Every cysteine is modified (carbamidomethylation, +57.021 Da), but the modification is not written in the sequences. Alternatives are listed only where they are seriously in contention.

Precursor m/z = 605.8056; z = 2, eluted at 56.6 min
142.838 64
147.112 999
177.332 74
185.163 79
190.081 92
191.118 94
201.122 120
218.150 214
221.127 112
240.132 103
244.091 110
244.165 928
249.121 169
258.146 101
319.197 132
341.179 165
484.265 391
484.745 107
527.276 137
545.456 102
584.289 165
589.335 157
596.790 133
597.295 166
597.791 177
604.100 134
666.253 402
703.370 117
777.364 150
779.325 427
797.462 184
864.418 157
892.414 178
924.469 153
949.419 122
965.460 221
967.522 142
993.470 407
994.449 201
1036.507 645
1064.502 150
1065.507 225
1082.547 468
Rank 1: unassigned

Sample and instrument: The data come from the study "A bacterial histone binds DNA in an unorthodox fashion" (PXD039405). Sample details: organism: Bdellovibrio bacteriovorus; material: cells; extract: whole cell extract; method: Q Exactive, HCD, 120 min gradient. Peptides were produced with trypsin as the protease. Fragmentation technique: HCD.